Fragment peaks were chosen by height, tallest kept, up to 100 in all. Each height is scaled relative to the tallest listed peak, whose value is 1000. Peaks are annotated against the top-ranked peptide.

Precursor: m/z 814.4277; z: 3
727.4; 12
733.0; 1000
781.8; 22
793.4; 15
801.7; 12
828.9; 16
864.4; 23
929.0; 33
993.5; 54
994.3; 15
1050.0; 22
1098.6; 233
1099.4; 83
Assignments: {"y_16^2": 864.4, "y_18^2": 993.5}
ID: VFPLEEAAQALQLMVANQHFGK
Conf.: tentative, 60%
Competing matches: none of these - tentative, 40%
Precursor neutral mass: 2440.261 Da

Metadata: The analysed material came from Selaginella moellendorffii. Conditions of this sample: run type: fraction series; material: green tissue; extract: native protein extract, size exclusion chromatography; fraction: SEC fraction 26. The peptides come from proteins digested with trypsin. MS/MS acquired on Orbitrap Fusion Lumos. Fragment m/z values are accurate only to about 0.5.